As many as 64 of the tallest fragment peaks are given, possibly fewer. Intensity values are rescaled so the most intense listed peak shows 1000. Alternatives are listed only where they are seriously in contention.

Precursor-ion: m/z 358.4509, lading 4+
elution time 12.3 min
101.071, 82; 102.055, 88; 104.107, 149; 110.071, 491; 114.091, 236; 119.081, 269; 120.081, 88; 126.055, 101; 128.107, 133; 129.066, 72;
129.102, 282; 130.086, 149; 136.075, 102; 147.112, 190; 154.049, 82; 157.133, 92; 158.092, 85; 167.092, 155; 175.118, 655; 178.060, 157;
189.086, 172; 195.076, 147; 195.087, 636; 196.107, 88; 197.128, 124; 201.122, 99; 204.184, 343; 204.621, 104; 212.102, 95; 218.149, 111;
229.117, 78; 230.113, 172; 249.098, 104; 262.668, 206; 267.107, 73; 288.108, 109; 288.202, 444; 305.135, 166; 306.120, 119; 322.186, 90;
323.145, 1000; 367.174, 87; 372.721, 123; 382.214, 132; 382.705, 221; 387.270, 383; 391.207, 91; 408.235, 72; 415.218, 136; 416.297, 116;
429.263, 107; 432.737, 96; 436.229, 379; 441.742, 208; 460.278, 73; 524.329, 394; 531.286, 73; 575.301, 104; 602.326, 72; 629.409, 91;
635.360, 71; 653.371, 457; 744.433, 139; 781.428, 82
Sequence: GHQLLTQEHVLR
Estimated probability: 0.99
Theoretical neutral mass: 1429.7790 Da
Precursor mass error: -3.1 ppm
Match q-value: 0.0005
From protein: Agrin (Agrn, A2ASQ1)
Protein's organism: Mus musculus
Neutral mass: 1429.774 Da
Ion assignments:
y1	175.118
y2	288.202
y3	387.270
y4	524.329
y4^2+	262.668
y5	653.371
y6	781.428
y7^2+	441.742
b2	195.087
b3	323.145
b4	436.229
y1-17	158.092
y5-18	635.360
y6-18^2+	382.214
y6-17^2+	382.705
y7-18^2+	432.737
b3-18	305.135
b3-17	306.120
a2	167.092
a4	408.235
TQ-18 internal	212.102
TQ internal	230.113
EH-18 internal	249.098
EH internal	267.107
imm Q	101.071
imm E	102.055
imm H	110.071

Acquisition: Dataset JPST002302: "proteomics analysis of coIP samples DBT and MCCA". Species sampled: Mus musculus. Sample conditions: genotype: wild type; treatment: anti-MCCA antibody pull-down. Protein cleavage by trypsin. Fragment spectra were generated by HCD and measured on Q Exactive.